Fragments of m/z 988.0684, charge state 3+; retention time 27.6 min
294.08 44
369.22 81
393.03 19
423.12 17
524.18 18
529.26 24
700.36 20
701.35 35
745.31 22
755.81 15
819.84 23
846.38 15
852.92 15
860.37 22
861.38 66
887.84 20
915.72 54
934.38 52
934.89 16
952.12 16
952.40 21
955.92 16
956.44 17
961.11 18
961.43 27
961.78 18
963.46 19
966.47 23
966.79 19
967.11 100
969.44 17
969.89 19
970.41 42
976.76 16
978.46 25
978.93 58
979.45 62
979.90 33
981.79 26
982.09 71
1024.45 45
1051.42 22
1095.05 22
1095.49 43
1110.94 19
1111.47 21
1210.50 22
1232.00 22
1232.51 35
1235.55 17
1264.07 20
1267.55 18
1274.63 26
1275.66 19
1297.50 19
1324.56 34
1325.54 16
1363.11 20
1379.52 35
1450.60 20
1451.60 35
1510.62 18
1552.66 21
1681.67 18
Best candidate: C(cam)GPGQELSKDC(cam)GYGEGGDAYC(cam)TAC(cam)PPR, probability 0.90
PTMs: carbamidomethylation on C1, carbamidomethylation on C11, carbamidomethylation on C21 and carbamidomethylation on C24
Error: +1.6 ppm
Residues the ladder does not order: C1-G2, P3-Q5, E6-L7, S8-C11, G12-Y13, G14-E15, T22-A23, P25-R27
Fragment annotation:
369.22	y3
529.26	y4
701.35	y6
755.81	y14²⁺
819.84	b15²⁺
861.38	y7
915.72	y25³⁺
934.38	b18²⁺
969.89	b19²⁺
982.09	precursor-H2O³⁺
1024.45	y8
1051.42	b20²⁺
1095.49	y9
1110.94	y20²⁺
1210.50	y10
1232.00	y22²⁺
1232.51	b11
1267.55	y11
1297.50	b24²⁺
1324.56	y12
1510.62	y14

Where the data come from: The spectra were recorded with HCD fragmentation. The sample consists of synthetic peptides.